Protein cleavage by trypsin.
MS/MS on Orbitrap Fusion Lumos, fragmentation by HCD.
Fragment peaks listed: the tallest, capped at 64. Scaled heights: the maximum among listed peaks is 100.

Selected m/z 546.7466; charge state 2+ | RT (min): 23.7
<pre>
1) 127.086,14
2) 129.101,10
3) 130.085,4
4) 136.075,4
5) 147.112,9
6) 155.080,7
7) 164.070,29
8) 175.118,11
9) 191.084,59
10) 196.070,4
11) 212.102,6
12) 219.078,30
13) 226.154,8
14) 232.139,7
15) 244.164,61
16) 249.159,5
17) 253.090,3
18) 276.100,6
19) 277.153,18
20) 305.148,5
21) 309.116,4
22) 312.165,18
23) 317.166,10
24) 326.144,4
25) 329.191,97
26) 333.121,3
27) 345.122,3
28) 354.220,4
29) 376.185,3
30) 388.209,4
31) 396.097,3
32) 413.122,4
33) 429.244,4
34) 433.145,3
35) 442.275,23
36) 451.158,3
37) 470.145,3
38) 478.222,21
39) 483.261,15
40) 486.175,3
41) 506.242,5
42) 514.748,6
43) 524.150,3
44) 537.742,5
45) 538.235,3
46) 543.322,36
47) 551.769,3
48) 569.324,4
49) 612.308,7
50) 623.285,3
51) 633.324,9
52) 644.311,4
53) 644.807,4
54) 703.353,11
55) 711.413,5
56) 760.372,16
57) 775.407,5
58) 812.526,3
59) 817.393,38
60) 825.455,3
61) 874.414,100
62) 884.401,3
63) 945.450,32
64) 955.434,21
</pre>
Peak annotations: 155.080: b2-64 | 175.118: y1 | 191.084: a2 | 212.102: b3-64 | 219.078: b2 | 232.139: y2 | 276.100: b3 | 312.165: y3-17 | 326.144: b5-64 | 329.191: y3 | 333.121: b4 | 442.275: y4 | 486.175: b6-64 | 514.748: prec-64(2+) | 537.742: prec-18(2+) | 538.235: prec-17(2+) | 543.322: y5 | 703.353: y6 | 760.372: y7 | 817.393: y8 | 874.414: y9 | 945.450: y10
Proposed peptide: M(+15.99)AGGGC(+57.02)TLPGR, probability 99%
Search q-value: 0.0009; Precursor neutral mass: 1091.479 Da